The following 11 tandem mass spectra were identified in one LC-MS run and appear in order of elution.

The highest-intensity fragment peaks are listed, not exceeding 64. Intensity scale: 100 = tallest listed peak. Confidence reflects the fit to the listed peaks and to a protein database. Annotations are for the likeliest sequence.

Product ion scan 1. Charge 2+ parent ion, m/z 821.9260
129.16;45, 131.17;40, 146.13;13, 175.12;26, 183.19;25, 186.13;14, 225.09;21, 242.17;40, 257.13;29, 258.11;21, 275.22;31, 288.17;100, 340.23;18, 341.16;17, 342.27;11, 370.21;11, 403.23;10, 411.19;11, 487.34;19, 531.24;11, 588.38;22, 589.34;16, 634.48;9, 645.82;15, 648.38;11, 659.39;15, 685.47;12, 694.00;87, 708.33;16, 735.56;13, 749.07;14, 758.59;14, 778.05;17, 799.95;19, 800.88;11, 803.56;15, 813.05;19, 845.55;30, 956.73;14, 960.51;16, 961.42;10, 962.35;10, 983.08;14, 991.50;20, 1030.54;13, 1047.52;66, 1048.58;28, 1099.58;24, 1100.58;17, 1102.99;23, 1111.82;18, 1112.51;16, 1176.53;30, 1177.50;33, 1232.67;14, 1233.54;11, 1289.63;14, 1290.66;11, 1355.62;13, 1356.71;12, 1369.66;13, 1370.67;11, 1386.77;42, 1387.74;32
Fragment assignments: y2 at 288.17; y12^2 at 694.00; y9 at 1047.52; b2 at 129.16; y12 at 1386.77; y12+i at 1387.74; y7 at 845.55; y10 at 1176.53; b3 at 257.13; y9+i at 1048.58; y1 at 175.12; parent-H2O^2 at 813.05; y8 at 960.51; b11 at 1112.51; y5 at 659.39; y6 at 758.59; y11 at 1289.63; y9-NH3 at 1030.54; b13 at 1355.62; y12-NH3 at 1369.66; b13+i at 1356.71; y11+i at 1290.66; y12-NH3+i at 1370.67; y4 at 531.24; y3 at 403.23; y8+i at 961.42
Rank 1: AGQPLESDSVKQDIR (confidence 99%)
Error: +3.2 ppm | Source protein: TBC1 domain family member 24 (TBC1D24, Q9ULP9) | Protein positions: 256-270 | Measured neutral mass: 1641.837 Da | Order not shown by the fragments: A1-G2

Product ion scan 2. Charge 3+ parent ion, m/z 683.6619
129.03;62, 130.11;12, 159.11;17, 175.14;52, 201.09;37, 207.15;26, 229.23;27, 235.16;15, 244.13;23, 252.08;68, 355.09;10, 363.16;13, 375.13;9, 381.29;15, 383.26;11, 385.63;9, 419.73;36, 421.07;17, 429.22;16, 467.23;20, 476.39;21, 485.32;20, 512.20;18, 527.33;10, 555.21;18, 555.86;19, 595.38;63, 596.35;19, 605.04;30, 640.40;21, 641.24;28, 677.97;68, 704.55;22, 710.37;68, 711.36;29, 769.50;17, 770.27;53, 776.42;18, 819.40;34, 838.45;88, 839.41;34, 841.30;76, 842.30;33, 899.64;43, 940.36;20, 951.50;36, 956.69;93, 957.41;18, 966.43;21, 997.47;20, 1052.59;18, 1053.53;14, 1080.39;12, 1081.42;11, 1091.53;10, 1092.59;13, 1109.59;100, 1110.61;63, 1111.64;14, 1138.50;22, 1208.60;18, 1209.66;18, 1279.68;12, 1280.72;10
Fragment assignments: y9 at 1109.59; y16^2 at 956.69; y6 at 838.45; b7 at 841.30; b2 at 252.08; y5 at 710.37; parent-H2O^3 at 677.97; y9+i at 1110.61; y4 at 595.38; b6 at 770.27; y1 at 175.14; y15^2 at 899.64; y7 at 951.50; y6^2 at 419.73; y6+i at 839.41; b7+i at 842.30; y10^2 at 605.04; y5+i at 711.36; b5 at 641.24; y7^2 at 476.39; y11^2 at 640.40; b9 at 997.47; y3 at 467.23; b8 at 940.36; y4+i at 596.35; b4 at 512.20; y9^2 at 555.21; y8 at 1052.59; y10 at 1208.60; y13^2 at 769.50; b7^2 at 421.07; b3 at 381.29; b2-NH3 at 235.16; y8+i at 1053.53; y9-NH3 at 1092.59; b3-H2O at 363.16; y11 at 1279.68; y11+i at 1280.72; b6^2 at 385.63
Rank 1: HNEMEEAVGTIKDKYER (confidence 99%)
Error: +0.3 ppm | Source protein: Serine/threonine-protein kinase MRCK beta (CDC42BPB, Q9Y5S2) | Protein positions: 748-764 | Measured neutral mass: 2047.964 Da | Order not shown by the fragments: Y15-E16

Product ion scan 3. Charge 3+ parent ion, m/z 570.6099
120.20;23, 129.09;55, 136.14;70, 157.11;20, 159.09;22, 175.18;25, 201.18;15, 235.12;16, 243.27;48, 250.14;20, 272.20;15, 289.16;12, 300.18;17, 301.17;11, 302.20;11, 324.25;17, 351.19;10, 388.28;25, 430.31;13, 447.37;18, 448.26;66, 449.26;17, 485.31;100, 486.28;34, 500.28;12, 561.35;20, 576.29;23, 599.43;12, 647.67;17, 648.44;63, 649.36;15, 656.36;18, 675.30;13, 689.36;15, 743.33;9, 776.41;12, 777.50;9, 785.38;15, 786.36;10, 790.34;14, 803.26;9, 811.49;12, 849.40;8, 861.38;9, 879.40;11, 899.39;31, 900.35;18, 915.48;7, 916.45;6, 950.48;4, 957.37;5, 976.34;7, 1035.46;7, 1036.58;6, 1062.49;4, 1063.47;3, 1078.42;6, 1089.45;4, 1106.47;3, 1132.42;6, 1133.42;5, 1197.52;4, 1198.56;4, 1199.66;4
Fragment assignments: imm Y at 136.14; y4 at 448.26; y6 at 648.44; a2 or y1-H2O at 129.09; b8 at 899.39; y10-H2O^2 at 576.29; b2 at 157.11; y2 at 250.14; y5 at 561.35; b6 at 656.36; b8+i at 900.35; y4+i at 449.26; b3 at 272.20; b7 at 785.38; y6+i at 649.36; y4-H2O at 430.31; y7 at 811.49; y3 at 351.19; b10-NH3 at 1132.42; b10-NH3+i at 1133.42; b9 at 1062.49; b9+i at 1063.47
Rank 1: GVDRIDENYSLPTCK (confidence 90%)
Source protein: SEC23-interacting protein (SEC23IP, Q9Y6Y8) | Protein positions: 801-815 | Measured neutral mass: 1708.808 Da

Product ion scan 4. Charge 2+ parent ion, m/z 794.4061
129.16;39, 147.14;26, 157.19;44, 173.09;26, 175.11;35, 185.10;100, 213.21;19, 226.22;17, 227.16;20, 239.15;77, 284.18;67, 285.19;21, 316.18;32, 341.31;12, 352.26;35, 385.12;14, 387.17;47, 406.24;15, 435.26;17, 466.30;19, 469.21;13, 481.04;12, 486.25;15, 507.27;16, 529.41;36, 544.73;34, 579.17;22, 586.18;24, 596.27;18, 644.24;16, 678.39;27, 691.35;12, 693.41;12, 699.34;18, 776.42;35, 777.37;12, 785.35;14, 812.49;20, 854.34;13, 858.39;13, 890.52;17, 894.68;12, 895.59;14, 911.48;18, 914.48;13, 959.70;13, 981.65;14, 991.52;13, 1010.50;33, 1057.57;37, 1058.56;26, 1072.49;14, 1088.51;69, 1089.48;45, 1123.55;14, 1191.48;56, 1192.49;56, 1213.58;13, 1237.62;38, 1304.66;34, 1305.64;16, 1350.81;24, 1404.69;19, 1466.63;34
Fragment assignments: b2 at 185.10; y9 at 1088.51; b3 at 284.18; y10 at 1191.48; y9+i at 1089.48; a2 or y1-H2O at 157.19; b10 at 1057.57; y1 at 175.11; y11 at 1304.66; y9^2 at 544.73; b10+i at 1058.56; y10^2 at 596.27; y7 at 890.52; y11+i at 1305.64; parent-H2O^2 at 785.35; y8 at 991.52; a9 at 914.48; y12-H2O^2 at 693.41
Rank 1: AIVICPTDEDLKDR (confidence 90%)
Source protein: Heterogeneous nuclear ribonucleoprotein U-like protein 1 (HNRNPUL1, Q9BUJ2) | Protein positions: 528-541 | Measured neutral mass: 1586.798 Da

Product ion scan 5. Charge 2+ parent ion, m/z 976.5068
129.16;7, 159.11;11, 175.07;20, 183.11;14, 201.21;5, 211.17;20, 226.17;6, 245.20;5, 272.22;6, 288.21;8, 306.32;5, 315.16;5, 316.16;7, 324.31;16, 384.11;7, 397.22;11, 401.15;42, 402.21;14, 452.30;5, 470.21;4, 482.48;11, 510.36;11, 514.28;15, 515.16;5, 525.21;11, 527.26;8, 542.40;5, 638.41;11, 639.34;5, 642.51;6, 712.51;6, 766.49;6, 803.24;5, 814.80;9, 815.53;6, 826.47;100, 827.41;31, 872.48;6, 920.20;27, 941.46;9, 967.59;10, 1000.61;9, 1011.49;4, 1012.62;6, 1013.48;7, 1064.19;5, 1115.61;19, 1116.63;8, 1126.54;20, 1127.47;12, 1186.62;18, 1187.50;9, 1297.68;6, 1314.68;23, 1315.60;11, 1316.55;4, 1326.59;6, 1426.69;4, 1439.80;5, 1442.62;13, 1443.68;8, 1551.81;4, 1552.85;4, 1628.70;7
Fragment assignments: y7 at 826.47; y3 at 401.15; y7+i at 827.41; y16^2 at 920.20; y12 at 1314.68; b2 at 211.17; y1 at 175.07; b10 at 1126.54; y10 at 1115.61; y11 at 1186.62; b3 at 324.31; y4 at 514.28; a2 at 183.11; y3+i at 402.21; y13 at 1442.62; b10+i at 1127.47; a4 at 482.48; b5 at 638.41; imm W at 159.11; b4 at 510.36; y12+i at 1315.60; parent-H2O^2 at 967.59; y11+i at 1187.50; y8 at 941.46; y14^2 at 814.80; y13+i at 1443.68; y10+i at 1116.63; y14 at 1628.70; y9 at 1012.62; y5 at 642.51; y12-NH3 at 1297.68; b6 at 766.49; y6-NH3 at 712.51; b3-H2O at 306.32; b5+i at 639.34; y4+i at 515.16; b14+i at 1552.85; b14 at 1551.81; b9 at 1011.49
Rank 1: LPLWQQACADPSKIPER (confidence 90%)
Source protein: BAR/IMD domain-containing adapter protein 2 (BAIAP2, Q9UQB8) | Protein positions: 223-239 | Measured neutral mass: 1950.999 Da

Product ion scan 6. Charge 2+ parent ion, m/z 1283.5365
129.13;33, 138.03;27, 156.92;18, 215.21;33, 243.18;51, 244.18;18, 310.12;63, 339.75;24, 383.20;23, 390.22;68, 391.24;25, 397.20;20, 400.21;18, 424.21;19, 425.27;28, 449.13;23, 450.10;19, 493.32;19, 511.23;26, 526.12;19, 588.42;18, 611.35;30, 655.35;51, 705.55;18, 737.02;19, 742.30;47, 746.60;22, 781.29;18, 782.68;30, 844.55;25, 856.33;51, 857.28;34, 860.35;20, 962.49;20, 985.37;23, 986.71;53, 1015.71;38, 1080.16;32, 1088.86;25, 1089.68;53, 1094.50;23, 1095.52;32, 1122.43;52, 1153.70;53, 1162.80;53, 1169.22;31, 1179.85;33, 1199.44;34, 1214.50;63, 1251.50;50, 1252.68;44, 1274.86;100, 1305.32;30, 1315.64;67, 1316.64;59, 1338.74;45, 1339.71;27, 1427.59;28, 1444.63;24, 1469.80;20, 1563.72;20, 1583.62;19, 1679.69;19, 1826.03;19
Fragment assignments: parent-H2O^2 at 1274.86; b3 at 390.22; y14 at 1315.64; y13 at 1214.50; y2 at 310.12; y14+i at 1316.64; y22^2 at 1162.80; b9 at 1122.43; y9 at 856.33; y6 at 655.35; b2 at 243.18; b10 at 1251.50; y7 at 742.30; b10+i at 1252.68; y20^2 at 1015.71; y9+i at 857.28; y1-H2O at 129.13; a2 at 215.21; y15-NH3 at 1427.59; y4 at 511.23; b3+i at 391.24; y21^2 at 1088.86; y15 at 1444.63; y10 or b8 at 985.37; a9 at 1094.50; b14-H2O or y16-H2O at 1563.72; y3 at 424.21; y17-NH3 at 1679.69; y4-H2O at 493.32; b12^2 at 705.55; y8-H2O at 781.29
Rank 1: LEFFGFEDHETGGDEGGSGSSNYK (confidence 99%)
Error: +0.6 ppm | Source protein: Wings apart-like protein homolog (WAPL, Q7Z5K2) | Protein positions: 426-449 | Measured neutral mass: 2565.058 Da | Order not shown by the fragments: L1-E2, G5-H9, G13-E15, G19-S20, Y23-K24

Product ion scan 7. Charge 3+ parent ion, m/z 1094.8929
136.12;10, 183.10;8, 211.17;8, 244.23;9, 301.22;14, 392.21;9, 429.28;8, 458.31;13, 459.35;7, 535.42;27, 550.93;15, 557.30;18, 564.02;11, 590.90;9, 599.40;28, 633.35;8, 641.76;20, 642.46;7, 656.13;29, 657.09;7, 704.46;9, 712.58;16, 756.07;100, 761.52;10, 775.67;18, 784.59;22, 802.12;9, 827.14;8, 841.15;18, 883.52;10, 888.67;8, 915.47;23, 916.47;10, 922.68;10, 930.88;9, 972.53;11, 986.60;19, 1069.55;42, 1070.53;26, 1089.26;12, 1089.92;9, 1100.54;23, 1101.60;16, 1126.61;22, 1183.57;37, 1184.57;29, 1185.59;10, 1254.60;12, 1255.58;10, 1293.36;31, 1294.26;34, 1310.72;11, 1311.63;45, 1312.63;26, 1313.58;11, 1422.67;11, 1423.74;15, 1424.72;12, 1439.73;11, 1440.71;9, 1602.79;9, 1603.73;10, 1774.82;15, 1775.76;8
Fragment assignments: b13^2 at 756.07; y16 at 1311.63; y12 at 1069.55; y14 at 1183.57; b11^2 or y16^2 at 656.13; b10^2 at 599.40; y12^2 at 535.42; y16+i at 1312.63; y12+i at 1070.53; y10 at 915.47; b9 at 1100.54; y13 at 1126.61; b8 or b17^2 at 986.60; b15^2 at 841.15; y6 at 557.30; b12^2 at 712.58; b9+i at 1101.60; b12 at 1423.74; b9^2 at 550.93; y3 at 301.22; y10^2 at 458.31; parent-H2O^3 at 1089.26; b12+i at 1424.72; y15 at 1254.60; y11 at 972.53; b11 at 1310.72; y17 at 1439.73; y17-NH3 at 1422.67; y13^2 at 564.02; imm Y at 136.12; y15+i at 1255.58; y8 at 761.52; y18+i at 1603.73; b7 at 883.52; y10+i at 916.47; b16^2 at 922.68; y7 at 704.46; y18^2 at 802.12; y17+i at 1440.71; y2 at 244.23; y18 at 1602.79; y21^2 at 930.88; y4 at 429.28
Rank 1: RKELEQVCNPIISGLYQGAGGPGPGGFGAQGPK (confidence 90%)
Source protein: Heat shock 70 kDa protein 1A (HSPA1A, P0DMV8) | Protein positions: 596-628 | Measured neutral mass: 3281.657 Da

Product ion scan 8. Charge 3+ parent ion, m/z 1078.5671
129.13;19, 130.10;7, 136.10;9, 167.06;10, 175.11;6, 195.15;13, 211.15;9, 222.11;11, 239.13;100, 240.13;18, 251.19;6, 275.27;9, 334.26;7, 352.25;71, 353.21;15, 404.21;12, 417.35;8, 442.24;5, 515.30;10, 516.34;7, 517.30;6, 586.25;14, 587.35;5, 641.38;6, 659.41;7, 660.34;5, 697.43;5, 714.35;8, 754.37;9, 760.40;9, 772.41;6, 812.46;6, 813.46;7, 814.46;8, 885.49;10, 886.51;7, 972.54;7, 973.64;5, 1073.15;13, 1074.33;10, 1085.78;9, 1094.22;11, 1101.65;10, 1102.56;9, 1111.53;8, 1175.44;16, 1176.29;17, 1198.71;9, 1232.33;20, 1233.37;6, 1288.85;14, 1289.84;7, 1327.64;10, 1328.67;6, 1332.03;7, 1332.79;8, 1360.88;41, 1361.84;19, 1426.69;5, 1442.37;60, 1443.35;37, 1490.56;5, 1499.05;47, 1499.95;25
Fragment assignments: b2 at 239.13; b3 at 352.25; y1-H2O at 129.13; y20^2 at 1175.44; b3+i at 353.21; b8 at 885.49; y10 at 1101.65; b4 at 515.30; y7 at 760.40; y2 at 275.27; y11-H2O at 1198.71; a2 at 211.15; imm Y at 136.10; b7-H2O at 754.37; y4 at 417.35; b3-H2O at 334.26; y23^2 at 1332.03; b8+i at 886.51; y9 at 972.54; b7 at 772.41; y9+i at 973.64
Rank 1: THLYGSLLYYLQIAQRPDEPDTLEAAKK (confidence 90%)
Error: +0.8 ppm | Source protein: Nuclear pore complex protein Nup205 (NUP205, Q92621) | Protein positions: 1419-1446 | Measured neutral mass: 3232.679 Da | Order not shown by the fragments: T1-H2, S6-L7, Y9-D18, P20-D21, T22-E24

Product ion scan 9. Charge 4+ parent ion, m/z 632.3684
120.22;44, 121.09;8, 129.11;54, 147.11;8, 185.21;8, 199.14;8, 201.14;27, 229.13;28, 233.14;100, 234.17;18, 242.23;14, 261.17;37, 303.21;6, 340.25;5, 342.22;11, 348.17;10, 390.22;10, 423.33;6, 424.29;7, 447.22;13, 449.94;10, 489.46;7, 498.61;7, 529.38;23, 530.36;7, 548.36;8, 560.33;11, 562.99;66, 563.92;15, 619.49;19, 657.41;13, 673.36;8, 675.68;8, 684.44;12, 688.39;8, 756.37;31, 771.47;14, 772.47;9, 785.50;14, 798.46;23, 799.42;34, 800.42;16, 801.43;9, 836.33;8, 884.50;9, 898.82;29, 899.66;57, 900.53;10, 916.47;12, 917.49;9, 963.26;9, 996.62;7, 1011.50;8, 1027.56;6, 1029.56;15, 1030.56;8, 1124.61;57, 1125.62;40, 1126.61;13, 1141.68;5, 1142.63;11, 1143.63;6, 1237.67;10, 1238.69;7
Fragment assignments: a2 at 233.14; y9^2 at 562.99; y9 at 1124.61; y1-H2O at 129.11; imm F at 120.22; y9+i at 1125.62; b2 at 261.17; y19^3 at 756.37; y4 at 529.38; y10^2 at 619.49; y6 at 785.50; y5 at 657.41; y10 at 1237.67; b3 at 390.22; y7^2 at 449.94; y16^2 at 963.26; y1 at 147.11; b4 at 489.46; y4+i at 530.36; y10+i at 1238.69; y8 at 1027.56; y2 at 303.21
Rank 1: FLEVIKPFCVILPEIQKPERK (confidence 90%)
Source protein: Protein transport protein Sec61 subunit alpha isoform 1 (SEC61A1, P61619) | Protein positions: 5-25 | Measured neutral mass: 2525.444 Da

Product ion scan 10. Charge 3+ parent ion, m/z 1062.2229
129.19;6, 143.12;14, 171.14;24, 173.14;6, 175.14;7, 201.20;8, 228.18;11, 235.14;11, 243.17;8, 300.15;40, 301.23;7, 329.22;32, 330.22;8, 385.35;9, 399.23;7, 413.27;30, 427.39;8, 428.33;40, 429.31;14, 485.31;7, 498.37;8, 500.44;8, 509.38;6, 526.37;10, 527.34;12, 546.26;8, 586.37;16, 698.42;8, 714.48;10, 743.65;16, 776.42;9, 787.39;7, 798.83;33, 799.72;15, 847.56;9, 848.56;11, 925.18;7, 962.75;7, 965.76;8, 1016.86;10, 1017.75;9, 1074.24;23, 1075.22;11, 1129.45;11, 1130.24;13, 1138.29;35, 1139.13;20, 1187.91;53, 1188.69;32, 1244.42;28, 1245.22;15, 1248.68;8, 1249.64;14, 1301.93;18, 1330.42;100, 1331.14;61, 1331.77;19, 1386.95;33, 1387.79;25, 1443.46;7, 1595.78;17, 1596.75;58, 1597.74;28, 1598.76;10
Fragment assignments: y23^2 at 1330.42; y20^2 at 1187.91; b3 at 300.15; y19^2 at 1138.29; y24^2 at 1386.95; b4 at 413.27; y21^2 at 1244.42; b2 at 171.14; y18^2 at 1074.24; y22^2 at 1301.93; y12^2 at 743.65; a2 at 143.12; b5 at 526.37; y17^2 at 1016.86; a4 at 385.35; b7 at 698.42; y3^2 at 201.20; a5 at 498.37; y16^2 at 965.76; y4 at 500.44; y25^3 at 962.75; y1 at 175.14; y25^2 at 1443.46; y24^3 at 925.18
Rank 1: AVELLGDIVQNCSLEDSQIEKERDVILR (confidence 90%)
Source protein: Cytochrome b-c1 complex subunit 1, mitochondrial (UQCRC1, P31930) | Protein positions: 143-170 | Measured neutral mass: 3183.647 Da

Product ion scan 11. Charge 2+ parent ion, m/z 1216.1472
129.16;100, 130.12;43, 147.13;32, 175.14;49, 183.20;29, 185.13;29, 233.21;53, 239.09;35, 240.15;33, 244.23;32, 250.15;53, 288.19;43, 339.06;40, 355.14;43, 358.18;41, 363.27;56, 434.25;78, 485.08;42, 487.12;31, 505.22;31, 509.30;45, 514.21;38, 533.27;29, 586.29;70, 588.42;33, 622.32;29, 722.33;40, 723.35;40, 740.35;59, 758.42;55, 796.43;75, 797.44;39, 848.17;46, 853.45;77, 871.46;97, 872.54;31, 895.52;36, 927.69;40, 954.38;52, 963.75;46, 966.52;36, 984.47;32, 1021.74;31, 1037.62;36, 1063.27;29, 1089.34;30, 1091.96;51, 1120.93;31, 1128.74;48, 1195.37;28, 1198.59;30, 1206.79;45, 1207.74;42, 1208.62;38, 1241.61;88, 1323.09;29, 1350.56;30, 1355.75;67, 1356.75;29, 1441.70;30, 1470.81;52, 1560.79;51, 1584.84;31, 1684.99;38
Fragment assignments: y1-H2O at 129.16; y8 at 871.46; y11 at 1241.61; y4 at 434.25; y8-H2O at 853.45; y12 at 1355.75; y3 at 363.27; a2 at 233.21; y2 at 250.15; y13 at 1470.81; b13 at 1560.79; y10 at 1128.74; y15 at 1684.99; y1 at 147.13; b4-H2O at 487.12; b4 at 505.22; y8+i at 872.54; y18^2 at 1021.74; y5 at 533.27; y12+i at 1356.75
Rank 1: LFEDELTLDNLTRPQLVALCK (confidence 90%)
Source protein: Mitochondrial proton/calcium exchanger protein (LETM1, O95202) | Protein positions: 311-331 | Measured neutral mass: 2430.280 Da

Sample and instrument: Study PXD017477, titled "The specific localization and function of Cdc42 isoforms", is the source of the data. Taxonomy: Homo sapiens. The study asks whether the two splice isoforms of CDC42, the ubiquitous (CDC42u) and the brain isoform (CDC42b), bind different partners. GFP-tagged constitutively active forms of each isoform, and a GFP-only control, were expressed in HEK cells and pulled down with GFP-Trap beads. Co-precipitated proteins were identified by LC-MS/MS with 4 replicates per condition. Sample conditions: strain: HEK; material: cell lysate; extract: GFP-Trap immunoprecipitation, on-bead trypsin/LysC digest; time: 2 days after transfection. Digestion protease: trypsin. Peptides were fragmented with HCD and the spectra were recorded on Orbitrap Fusion. Fragment tolerance: 0.5 m/z.